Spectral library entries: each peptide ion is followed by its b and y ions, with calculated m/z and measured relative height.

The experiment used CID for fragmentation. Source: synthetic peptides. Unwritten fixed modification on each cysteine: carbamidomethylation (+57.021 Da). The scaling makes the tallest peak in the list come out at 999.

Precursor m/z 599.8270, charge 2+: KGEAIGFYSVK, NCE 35
186.1237 27 b(2)+
246.1812 42 y(2)+
250.1474 1 b(5)++
315.1663 77 b(3)+
322.1761 1 y(5)++
333.2133 89 y(3)+
352.1923 4 b(7)++
386.2034 70 b(4)+
407.2289 3 y(7)++
433.7240 7 b(8)++
477.2400 35 b(9)++
496.2766 129 y(4)+
499.2875 239 b(5)+
507.2687 3 y(9)++
526.7742 9 b(10)++
556.3090 37 b(6)+
643.3450 72 y(5)+
700.3665 772 y(6)+
703.3774 123 b(7)+
813.4505 321 y(7)+
866.4407 137 b(8)+
884.4876 324 y(8)+
953.4727 179 b(9)+
1013.5302 178 y(9)+
1052.5411 375 b(10)+
1070.5516 999 y(10)+

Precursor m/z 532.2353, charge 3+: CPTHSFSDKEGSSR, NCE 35
175.0951 78 y(3)++
175.1190 78 y(1)+
248.6023 5 b(4)++
258.0907 95 b(2)+
262.1510 86 y(2)+
268.1272 57 y(5)++
292.1183 5 b(5)++
332.1747 479 y(6)++
349.1830 117 y(3)+
359.1384 77 b(3)+
406.2045 999 y(4)+
409.1685 30 b(7)++
433.2041 138 y(8)++
466.6820 95 b(8)++
496.1973 234 b(4)+
506.7383 228 y(9)++
535.2471 142 y(5)+
550.2543 444 y(10)++
583.2293 108 b(5)+
595.2507 309 b(10)++
618.7838 375 y(11)++
623.7615 72 b(11)++
663.3420 155 y(6)+
667.2775 14 b(12)++
669.3077 591 y(12)++
710.7935 47 b(13)++
730.2977 199 b(6)+
778.3690 61 y(7)+
817.3298 109 b(7)+
865.4010 69 y(8)+
932.3567 296 b(8)+
1012.4694 25 y(9)+
1060.4517 22 b(9)+
1099.5015 19 y(10)+

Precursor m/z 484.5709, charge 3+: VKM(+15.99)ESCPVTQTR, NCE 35
175.1190 46 y(1)+
188.1067 2 b(3)++
228.1707 21 b(2)+
252.6280 2 b(4)++
253.1401 53 y(4)++
276.1666 58 y(2)+
296.1440 36 b(5)++
351.2007 997 y(6)++
375.2061 29 b(3)+
376.1593 337 b(6)++
404.2252 167 y(3)+
424.6857 170 b(7)++
431.2160 123 y(7)++
474.2199 620 b(8)++
504.2487 42 b(4)+
505.2729 999 y(4)+
524.7437 127 b(9)++
539.2533 17 y(9)++
591.2807 48 b(5)+
604.3413 136 y(5)+
612.7710 150 y(10)++
676.8185 69 y(11)++
701.3940 464 y(6)+
751.3113 427 b(6)+
848.3641 13 b(7)+
861.4247 6 y(7)+
947.4325 28 b(8)+
948.4567 6 y(8)+
1048.4802 4 b(9)+
1176.5387 2 b(10)+

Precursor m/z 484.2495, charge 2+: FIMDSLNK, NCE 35
147.1128 2 y(1)+
231.1396 1 y(4)++
261.1557 276 y(2)+
261.1598 276 b(2)+
288.6530 3 y(5)++
354.1733 12 y(6)++
374.2398 7 y(3)+
392.2002 24 b(3)+
410.7153 7 y(7)++
461.2718 38 y(4)+
507.2272 15 b(4)+
576.2988 115 y(5)+
594.2592 7 b(5)+
707.3392 999 y(6)+
707.3433 999 b(6)+
820.4233 23 y(7)+
821.3862 17 b(7)+

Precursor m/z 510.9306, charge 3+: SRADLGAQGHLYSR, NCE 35
158.0924 17 b(3)++
175.1190 58 y(1)+
213.1108 1 y(3)++
244.1404 31 b(2)+
262.1510 103 y(2)+
272.1479 17 b(5)++
300.6586 18 b(6)++
315.1775 14 b(3)+
336.1772 140 b(7)++
338.1823 458 y(5)++
366.6930 247 y(6)++
400.2065 29 b(8)++
425.2143 802 y(3)+
428.7172 77 b(9)++
430.2045 501 b(4)+
466.2408 96 y(8)++
494.7516 124 y(9)++
497.2467 592 b(10)++
538.2984 999 y(4)+
543.2885 183 b(5)+
551.2936 295 y(10)++
553.7887 302 b(11)++
600.3100 323 b(6)+
608.8071 18 y(11)++
644.3256 184 y(12)++
671.3471 520 b(7)+
675.3573 368 y(5)+
678.8364 55 b(13)++
722.3762 4 y(13)++
732.3787 655 y(6)+
799.4057 285 b(8)+
856.4272 402 b(9)+
860.4373 86 y(7)+
931.4744 8 y(8)+
988.4959 6 y(9)+
993.4861 10 b(10)+
1101.5800 2 y(10)+
1106.5702 3 b(11)+
1287.6440 1 y(12)+